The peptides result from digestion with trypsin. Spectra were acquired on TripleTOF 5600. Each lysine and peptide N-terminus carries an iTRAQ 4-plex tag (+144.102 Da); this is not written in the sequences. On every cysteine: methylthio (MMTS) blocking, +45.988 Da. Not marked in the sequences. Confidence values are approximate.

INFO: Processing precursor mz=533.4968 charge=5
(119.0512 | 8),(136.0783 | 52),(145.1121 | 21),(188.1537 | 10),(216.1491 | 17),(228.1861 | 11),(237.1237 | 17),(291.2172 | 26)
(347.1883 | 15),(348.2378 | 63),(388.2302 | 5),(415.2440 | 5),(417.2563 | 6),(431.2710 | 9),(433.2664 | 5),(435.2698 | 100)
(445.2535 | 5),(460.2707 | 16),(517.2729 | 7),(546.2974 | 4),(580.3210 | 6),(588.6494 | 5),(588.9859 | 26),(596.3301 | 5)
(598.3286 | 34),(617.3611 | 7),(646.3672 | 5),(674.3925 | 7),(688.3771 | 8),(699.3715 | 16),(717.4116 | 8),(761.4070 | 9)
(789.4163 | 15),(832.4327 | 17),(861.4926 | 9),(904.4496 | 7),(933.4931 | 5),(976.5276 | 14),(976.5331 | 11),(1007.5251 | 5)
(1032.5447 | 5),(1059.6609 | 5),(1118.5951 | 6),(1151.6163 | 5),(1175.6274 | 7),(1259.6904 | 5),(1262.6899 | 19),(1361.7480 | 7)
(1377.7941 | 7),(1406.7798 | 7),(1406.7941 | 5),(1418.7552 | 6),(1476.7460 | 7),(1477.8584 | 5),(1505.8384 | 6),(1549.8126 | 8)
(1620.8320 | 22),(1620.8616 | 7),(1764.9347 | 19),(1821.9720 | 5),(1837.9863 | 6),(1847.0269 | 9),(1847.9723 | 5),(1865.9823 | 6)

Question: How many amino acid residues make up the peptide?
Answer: The peptide has 20 residues.

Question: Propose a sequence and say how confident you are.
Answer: AMLEKDTGKVSGDTVTYSGK
P(correct): 99%

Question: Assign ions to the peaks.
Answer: 136.08 imm. Y | 188.15 a(1) | 216.15 b(1) | 291.22 y(1) | 347.19 b(2) | 348.24 y(2) | 388.23 int KD | 417.26 y(3)-H2O | 431.27 int TGK | 435.27 y(3) | 460.27 b(3) | 517.27 int EKD | 546.30 int KDTG | 580.32 y(4)-H2O | 588.99 b(13)^3 | 598.33 y(4) | 646.37 int MLEK | 699.37 y(5) | 933.49 b(14)^2 | 976.53 b(6) | 1406.79 b(9) | 1764.93 b(13) | 1837.99 a(14) | 1847.97 b(14)-H2O | 1865.98 b(14)